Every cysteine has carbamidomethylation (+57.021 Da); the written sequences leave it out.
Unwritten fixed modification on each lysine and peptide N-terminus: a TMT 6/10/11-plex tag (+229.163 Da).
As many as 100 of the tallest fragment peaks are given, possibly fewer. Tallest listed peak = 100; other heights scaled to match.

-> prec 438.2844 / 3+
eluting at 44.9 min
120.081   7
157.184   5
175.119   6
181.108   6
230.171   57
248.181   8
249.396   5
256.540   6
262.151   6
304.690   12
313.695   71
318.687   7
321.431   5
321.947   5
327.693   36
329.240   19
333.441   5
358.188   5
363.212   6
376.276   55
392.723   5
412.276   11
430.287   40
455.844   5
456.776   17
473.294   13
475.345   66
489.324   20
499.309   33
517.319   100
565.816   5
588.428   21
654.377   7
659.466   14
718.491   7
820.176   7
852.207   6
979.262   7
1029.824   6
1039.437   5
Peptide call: VTSHAIVK
Conf.: 0.99
Elemental formula: C54[13C]8H107N13[15N]2O15
Monoisotopic mass: 1311.8280 Da
Precursor error: +2.6 ppm
Explained intensity: 68%
Protein match: Neurofilament medium polypeptide (Nefm, P08553)
Residues: 835-842
Organism: Mus musculus
Measured neutral mass: 1311.831 Da
Order not shown by the fragments: none
Matched peaks: 230.171 cleaved tag | 318.687 b4-H2O^2+ | 327.693 b4^2+ | 329.240 b1 | 363.212 b5^2+ | 376.276 y1 | 412.276 b2-H2O | 430.287 b2 | 475.345 y2 | 489.324 a3 | 499.309 b3-H2O | 517.319 b3 | 588.428 y3 | 654.377 b4 | 659.466 y4

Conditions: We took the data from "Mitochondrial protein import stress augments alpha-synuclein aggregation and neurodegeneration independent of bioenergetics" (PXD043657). The sample was obtained from Mus musculus. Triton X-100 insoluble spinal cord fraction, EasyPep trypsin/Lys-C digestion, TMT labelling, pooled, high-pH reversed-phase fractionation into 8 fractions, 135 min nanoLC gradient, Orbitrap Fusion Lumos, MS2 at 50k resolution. Experimental condition: material: spinal cord, Triton X-100 insoluble fraction; extract: 0.5% Triton X-100 insoluble fraction. Protease for the digest: trypsin. These spectra were measured on Orbitrap Fusion Lumos.